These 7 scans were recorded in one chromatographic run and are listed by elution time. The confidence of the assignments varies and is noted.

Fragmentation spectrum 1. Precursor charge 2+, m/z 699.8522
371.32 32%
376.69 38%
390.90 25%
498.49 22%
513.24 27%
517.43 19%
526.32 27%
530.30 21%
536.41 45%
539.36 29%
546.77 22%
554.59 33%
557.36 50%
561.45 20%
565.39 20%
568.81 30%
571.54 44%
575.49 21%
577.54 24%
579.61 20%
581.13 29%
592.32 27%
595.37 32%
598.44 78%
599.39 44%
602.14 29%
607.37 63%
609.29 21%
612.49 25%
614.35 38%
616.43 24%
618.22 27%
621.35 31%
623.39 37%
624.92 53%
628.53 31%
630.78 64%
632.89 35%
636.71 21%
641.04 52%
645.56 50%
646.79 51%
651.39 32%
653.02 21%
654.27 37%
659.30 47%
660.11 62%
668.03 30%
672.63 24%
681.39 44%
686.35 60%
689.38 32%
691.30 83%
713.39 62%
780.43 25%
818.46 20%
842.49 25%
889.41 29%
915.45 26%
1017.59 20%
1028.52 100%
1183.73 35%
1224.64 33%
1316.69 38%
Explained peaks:
| m/z | ion |
|---|---|
| 371.32 | y3 +PVR |
| 557.36 | y5 +GE |
| 686.35 | y6 +E |
| 915.45 | y8 +ND |
| 536.41 | y9^2 +R |
| 598.44 | b5 |
| 713.39 | b6 +D |
| 842.49 | b7 +E |
| 1028.52 | b9 +GE |
| 1224.64 | b11 +PV |
| 539.36 | y5-H2O |
Assignment: VVERNDEGEPVR (90%)
Error: -0.0 ppm | Backbone bonds with an ion: 7 of 11 | Measured neutral mass: 1397.690 Da | Order taken from the database: V1-E3, G8-E9, P10-V11

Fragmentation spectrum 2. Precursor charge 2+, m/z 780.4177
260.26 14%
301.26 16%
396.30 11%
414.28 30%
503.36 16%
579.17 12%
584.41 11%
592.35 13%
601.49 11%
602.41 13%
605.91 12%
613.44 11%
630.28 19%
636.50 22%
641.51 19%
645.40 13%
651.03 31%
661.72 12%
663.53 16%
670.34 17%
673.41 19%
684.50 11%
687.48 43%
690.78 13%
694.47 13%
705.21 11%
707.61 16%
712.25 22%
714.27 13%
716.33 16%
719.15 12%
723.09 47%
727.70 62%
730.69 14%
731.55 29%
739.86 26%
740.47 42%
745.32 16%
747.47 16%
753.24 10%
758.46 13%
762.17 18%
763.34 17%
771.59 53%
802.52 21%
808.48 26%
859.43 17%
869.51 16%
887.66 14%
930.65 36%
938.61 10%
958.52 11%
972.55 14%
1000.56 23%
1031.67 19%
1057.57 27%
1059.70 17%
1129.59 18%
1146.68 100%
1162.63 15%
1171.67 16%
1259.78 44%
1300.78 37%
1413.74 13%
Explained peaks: none made
Assignment: no confident match
Measured neutral mass: 1558.821 Da

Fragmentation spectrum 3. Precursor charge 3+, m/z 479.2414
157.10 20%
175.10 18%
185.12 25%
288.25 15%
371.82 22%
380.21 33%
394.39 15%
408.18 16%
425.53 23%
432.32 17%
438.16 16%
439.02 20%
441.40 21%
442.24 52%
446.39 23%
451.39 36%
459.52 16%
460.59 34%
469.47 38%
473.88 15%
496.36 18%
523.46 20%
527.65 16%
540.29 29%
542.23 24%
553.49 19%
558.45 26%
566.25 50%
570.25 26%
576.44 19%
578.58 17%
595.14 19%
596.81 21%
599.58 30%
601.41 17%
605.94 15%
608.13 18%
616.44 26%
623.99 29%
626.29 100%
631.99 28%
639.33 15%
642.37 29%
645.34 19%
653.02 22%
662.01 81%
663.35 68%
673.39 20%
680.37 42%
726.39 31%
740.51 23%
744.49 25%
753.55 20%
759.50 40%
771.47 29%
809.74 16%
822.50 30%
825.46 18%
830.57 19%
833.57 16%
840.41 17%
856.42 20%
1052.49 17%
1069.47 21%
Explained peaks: none made
Assignment: unassigned
Measured neutral mass: 1434.702 Da

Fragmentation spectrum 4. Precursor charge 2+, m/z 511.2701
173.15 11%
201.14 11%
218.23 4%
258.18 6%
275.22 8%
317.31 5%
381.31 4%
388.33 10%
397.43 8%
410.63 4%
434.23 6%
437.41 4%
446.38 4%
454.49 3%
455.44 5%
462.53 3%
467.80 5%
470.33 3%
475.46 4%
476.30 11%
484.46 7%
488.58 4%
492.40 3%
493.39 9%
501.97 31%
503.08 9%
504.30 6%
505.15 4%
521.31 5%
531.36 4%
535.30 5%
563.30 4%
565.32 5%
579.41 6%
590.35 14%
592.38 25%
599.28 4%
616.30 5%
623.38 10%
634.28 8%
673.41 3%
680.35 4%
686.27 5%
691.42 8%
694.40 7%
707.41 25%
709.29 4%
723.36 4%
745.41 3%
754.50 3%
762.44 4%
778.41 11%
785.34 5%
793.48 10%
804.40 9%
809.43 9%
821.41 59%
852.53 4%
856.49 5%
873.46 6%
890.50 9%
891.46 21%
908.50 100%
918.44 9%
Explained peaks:
| m/z | ion |
|---|---|
| 275.22 | y2 +QK |
| 388.33 | y3 +I |
| 535.30 | y4 +F |
| 592.38 | y5 +G |
| 707.41 | y6 +D |
| 821.41 | y7 +N |
| 908.50 | y8 +S |
| 201.14 | b2 +LS |
| 634.28 | b6 |
| 258.18 | y2-NH3 |
| 804.40 | y7-NH3 |
| 890.50 | y8-H2O |
| 891.46 | y8-NH3 |
| 616.30 | b6-H2O |
| 173.15 | a2 |
| 501.97 | parent-H2O^2 |
Assignment: LSNDGFIQK (98%)
Error: +1.6 ppm | Backbone bonds with an ion: 7 of 8 | Measured neutral mass: 1020.526 Da | Order taken from the database: Q8-K9

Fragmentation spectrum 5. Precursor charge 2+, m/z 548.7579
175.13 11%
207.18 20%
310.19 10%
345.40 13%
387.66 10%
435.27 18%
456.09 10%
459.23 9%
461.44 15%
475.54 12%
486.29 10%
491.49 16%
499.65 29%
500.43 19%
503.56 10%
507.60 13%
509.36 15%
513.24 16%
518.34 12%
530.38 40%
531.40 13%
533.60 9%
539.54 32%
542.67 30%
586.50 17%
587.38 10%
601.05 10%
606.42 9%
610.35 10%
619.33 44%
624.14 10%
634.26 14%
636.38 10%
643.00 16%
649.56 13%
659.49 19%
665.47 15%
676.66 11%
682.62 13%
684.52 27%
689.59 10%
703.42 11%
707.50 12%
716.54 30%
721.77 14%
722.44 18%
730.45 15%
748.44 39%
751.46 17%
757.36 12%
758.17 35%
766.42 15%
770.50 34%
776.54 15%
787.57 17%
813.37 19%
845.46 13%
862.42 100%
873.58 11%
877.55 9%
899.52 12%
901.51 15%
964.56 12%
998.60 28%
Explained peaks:
| m/z | ion |
|---|---|
| 175.13 | y1 +R |
| 435.27 | y3 +ME |
| 619.33 | y5 +AL |
| 310.19 | y5^2 |
| 748.44 | y6 +E |
| 862.42 | y7 +N |
| 513.24 | y8^2 +Y |
| 845.46 | y7-NH3 |
| 207.18 | a2 |
| 539.54 | parent-H2O^2 |
Assignment: AYNEALMER (90%)
Error: -0.6 ppm | Backbone bonds with an ion: 6 of 8 | Measured neutral mass: 1095.501 Da | Order taken from the database: A5-L6, M7-E8

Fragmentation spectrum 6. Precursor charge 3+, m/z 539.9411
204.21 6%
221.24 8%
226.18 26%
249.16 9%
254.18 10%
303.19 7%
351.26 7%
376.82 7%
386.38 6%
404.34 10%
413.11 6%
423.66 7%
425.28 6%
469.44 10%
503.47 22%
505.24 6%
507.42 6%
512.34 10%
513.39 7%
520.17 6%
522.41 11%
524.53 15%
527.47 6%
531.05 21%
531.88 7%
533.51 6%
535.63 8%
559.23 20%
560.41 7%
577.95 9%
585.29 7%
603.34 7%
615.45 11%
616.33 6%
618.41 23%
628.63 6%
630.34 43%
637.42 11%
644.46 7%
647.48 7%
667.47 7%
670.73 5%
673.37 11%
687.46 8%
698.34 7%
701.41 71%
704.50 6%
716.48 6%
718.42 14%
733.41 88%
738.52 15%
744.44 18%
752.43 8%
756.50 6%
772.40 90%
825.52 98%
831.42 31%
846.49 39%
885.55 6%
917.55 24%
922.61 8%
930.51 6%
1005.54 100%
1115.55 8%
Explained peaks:
| m/z | ion |
|---|---|
| 204.21 | y2 +GK |
| 303.19 | y3 +V |
| 404.34 | y4 +T |
| 503.47 | y5 +V |
| 618.41 | y6 +D |
| 733.41 | y7 +D |
| 846.49 | y8 +L |
| 917.55 | y9 +A |
| 559.23 | b5 |
| 630.34 | b6 +A |
| 701.41 | b7 +A |
| 351.26 | b7^2 |
| 772.40 | b8 +A |
| 885.55 | b9 +L |
| 1115.55 | b11 +DD |
| 386.38 | y4-H2O |
| 716.48 | y7-NH3 |
| 673.37 | a7 |
| 560.41 | b5 M+1 |
Assignment: ARESDAAALDDVTVGK (99%)
Error: +0.6 ppm | Backbone bonds with an ion: 10 of 15 | Measured neutral mass: 1616.801 Da | Order taken from the database: A1-D5, G15-K16

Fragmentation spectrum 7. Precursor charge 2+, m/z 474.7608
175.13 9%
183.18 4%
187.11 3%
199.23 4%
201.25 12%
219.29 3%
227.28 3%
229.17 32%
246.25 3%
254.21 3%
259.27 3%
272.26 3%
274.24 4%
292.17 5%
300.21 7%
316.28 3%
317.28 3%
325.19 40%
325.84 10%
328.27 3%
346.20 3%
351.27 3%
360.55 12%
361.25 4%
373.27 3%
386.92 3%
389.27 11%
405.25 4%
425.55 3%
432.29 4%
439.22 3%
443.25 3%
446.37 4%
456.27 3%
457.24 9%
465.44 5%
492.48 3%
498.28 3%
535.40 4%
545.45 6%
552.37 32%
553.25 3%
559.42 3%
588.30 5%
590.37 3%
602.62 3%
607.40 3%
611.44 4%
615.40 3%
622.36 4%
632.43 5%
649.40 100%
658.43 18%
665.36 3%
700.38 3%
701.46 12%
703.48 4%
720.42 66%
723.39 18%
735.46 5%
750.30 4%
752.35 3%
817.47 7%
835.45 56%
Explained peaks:
| m/z | ion |
|---|---|
| 175.13 | y1 +R |
| 389.27 | y3 +TL |
| 552.37 | y4 +Y |
| 649.40 | y5 +P |
| 325.19 | y5^2 |
| 720.42 | y6 +A |
| 360.55 | y6^2 |
| 835.45 | y7 +D |
| 229.17 | b2 +LD |
| 300.21 | b3 +A |
| 817.47 | y7-H2O |
| 201.25 | a2 |
| 272.26 | a3 |
| 553.25 | y4 M+1 |
Assignment: LDAPYTLR (45%); or LDAPYTIR (45%)
The sequence fits with Ile and with Leu.
Measured neutral mass: 947.507 Da

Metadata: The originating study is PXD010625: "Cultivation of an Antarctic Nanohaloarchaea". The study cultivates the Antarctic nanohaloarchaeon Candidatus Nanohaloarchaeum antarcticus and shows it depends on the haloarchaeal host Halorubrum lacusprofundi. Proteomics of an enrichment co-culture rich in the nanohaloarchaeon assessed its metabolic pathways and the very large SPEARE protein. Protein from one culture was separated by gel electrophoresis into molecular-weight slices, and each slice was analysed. Experimental condition: run type: fraction series; organism: Candidatus Nanohaloarchaeum antarcticus with Halorubrum lacusprofundi (enrichment co-culture); material: cells (whole cell protein extract); extract: SDS-PAGE gel slice, in-gel trypsin digest; fraction: gel slice 95-175 kDa. Proteolytic enzyme: trypsin. Data were collected on Orbitrap Fusion Lumos. Low-resolution MS/MS; allow 0.5 m/z on fragment masses.